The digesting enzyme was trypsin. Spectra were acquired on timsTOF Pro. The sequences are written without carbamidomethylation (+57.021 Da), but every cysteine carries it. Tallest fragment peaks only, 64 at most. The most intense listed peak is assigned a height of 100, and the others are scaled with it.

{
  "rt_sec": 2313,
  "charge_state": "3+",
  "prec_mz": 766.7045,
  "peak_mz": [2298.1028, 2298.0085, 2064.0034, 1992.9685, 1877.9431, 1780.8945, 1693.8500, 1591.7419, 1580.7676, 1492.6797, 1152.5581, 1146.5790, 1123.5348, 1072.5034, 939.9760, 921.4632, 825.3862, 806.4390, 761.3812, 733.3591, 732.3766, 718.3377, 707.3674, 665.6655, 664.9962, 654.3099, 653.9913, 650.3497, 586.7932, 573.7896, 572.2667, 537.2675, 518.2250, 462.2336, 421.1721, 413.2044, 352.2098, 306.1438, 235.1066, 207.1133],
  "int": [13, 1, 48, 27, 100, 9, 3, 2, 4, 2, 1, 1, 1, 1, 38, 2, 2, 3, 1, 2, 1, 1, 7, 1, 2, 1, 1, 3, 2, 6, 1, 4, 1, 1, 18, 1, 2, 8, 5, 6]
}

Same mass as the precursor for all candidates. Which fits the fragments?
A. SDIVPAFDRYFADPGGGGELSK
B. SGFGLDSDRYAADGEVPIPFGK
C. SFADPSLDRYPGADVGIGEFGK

SFADPSLDRYPGADVGIGEFGK, choice C. The b and y ions that match come to 0 for A, 1 for B and 20 for C.

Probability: 99%
Annotation: 207.11: a2; 235.11: b2; 306.14: b3; 413.20: internal DPSL; 421.17: b4; 462.23: y4-H2O; 518.23: b5; 537.27: y5; 573.79: y12++; 650.35: y6; 665.00: y19+++; 707.37: y7; 718.34: b7; 806.44: y8; 921.46: y9; 1146.58: y12; 1492.68: b14; 1580.77: y15; 1591.74: b15; 1693.85: y16; 1780.89: y17; 1877.94: y18; 1992.97: y19; 2064.00: y20; 2298.10: prec